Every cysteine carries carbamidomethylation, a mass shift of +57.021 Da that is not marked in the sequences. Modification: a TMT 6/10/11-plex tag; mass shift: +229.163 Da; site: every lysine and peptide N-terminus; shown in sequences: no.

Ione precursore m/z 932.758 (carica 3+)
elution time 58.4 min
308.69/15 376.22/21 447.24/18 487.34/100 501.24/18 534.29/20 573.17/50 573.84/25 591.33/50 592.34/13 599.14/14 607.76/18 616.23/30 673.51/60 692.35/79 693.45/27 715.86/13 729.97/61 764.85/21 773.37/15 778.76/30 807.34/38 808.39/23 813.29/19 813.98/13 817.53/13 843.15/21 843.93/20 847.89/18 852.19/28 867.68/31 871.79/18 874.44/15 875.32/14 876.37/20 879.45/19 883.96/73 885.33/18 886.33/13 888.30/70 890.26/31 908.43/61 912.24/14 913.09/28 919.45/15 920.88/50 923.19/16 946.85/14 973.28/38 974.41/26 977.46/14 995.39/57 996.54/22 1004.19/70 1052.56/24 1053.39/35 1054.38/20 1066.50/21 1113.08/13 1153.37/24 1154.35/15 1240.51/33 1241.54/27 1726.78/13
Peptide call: RDDIEDGDS[+79.9663]MISSATSDTGSAK
Assignment confidence: 98%
Next best: none found
Modified residues: phosphorylation on S9 | Elemental formula: C103[13C]8H185N28[15N]2O49PS | Calculated mass: 2795.2574 Da | Share of listed intensity explained: 70% | Bonds covered: 15 of 21 | Source protein: Protein polybromo-1 (PBRM1, Q86U86) | Position in protein: 490-511 | Species: Homo sapiens | Measured neutral mass: 2795.252 Da | Residues the ladder does not order: R1-D2, I4-D6, S9-I11, T15-S16
Peak labels: 487.34 = b6^2, 692.35 = y5, 883.96 = y15^2, 1004.19 = b17-H3PO4^2, 729.97 = b11-H3PO4^2, 673.51 = b10-H3PO4^2, 995.39 = y8, 920.88 = y17-H3PO4^2, 573.17 = b8^2, 591.33 = y4, 807.34 = y6, 973.28 = b6, 1053.39 = b17^2, 1240.51 = y11, 616.23 = b3, 778.76 = b11^2, 852.19 = b14-H3PO4^2, 1241.54 = y11 13C, 693.45 = y5 13C, 974.41 = b6 13C, 1153.37 = y10, 808.39 = y6 13C, 996.54 = y8 13C, 376.22 = y1, 1066.50 = y9, 534.29 = y3, 876.37 = y7-H2O, 813.29 = b12-H2O^2, 447.24 = y2, 501.24 = b2, 607.76 = b9-H3PO4^2, 773.37 = b12-H3PO4^2, 308.69 = b3^2, 1154.35 = y10 13C, 977.46 = y8-H2O, 912.24 = y16^2, 946.85 = b16-H3PO4^2, 599.14 = b3-NH3, 592.34 = y4 13C

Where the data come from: Sample organism: Homo sapiens. Conditions of this sample: strain: HEK293T; material: cells; extract: phosphopeptide enrichment (Fe-NTA); fraction: 2. Protein digestion was performed with trypsin. Mass spectrometer: Orbitrap Fusion Lumos. Fragmentation method: CID. Low-resolution MS/MS; allow 0.5 m/z on fragment masses.